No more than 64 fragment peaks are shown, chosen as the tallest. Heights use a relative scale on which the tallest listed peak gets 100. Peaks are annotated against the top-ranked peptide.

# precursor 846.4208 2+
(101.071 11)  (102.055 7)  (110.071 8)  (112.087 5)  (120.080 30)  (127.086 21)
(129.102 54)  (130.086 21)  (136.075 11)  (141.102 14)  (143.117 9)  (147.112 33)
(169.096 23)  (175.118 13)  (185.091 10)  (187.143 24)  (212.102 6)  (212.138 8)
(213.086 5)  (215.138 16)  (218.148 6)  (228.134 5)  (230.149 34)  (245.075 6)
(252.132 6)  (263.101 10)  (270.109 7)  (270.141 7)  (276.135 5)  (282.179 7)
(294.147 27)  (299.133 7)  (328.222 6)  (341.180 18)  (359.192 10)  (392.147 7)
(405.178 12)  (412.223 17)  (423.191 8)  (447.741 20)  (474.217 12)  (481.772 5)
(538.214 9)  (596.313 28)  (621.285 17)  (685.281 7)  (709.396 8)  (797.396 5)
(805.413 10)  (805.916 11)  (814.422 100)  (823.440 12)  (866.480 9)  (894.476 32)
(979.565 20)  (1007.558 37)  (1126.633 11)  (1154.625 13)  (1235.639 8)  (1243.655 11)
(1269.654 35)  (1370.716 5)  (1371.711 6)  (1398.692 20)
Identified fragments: 102.055 imm E; 112.087 imm R-NH3; 120.080 imm F; 129.102 y1-H2O; 130.086 y1-NH3; 147.112 y1; 230.149 y2-CH4SO; 276.135 y2-H2O; 294.147 y2; 359.192 y3-CH4SO; 405.178 y3-H2O; 412.223 b7++; 423.191 y3; 447.741 b8++; 474.217 y4-CH4SO; 538.214 y4; 596.313 b5; 621.285 y5-CH4SO; 685.281 y5; 709.396 b6; 814.422 prec-CH4SO++; 823.440 b7; 866.480 a8; 894.476 b8; 979.565 a9; 1007.558 b9; 1126.633 a10; 1154.625 b10; 1269.654 b11; 1398.692 b12
Possible identities:
- [Carbamidomethyl]-RPLGDINAIFDEM[Oxidation]K (prob. 0.45)
- RPLGD[Carbamidomethyl]INAIFDEM[Oxidation]K (prob. 0.10)
The site of the modification is ambiguous.
Measured neutral mass: 1690.827 Da

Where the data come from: The digest was prepared with trypsin. Precursors were fragmented using HCD; instrument: Q Exactive HF.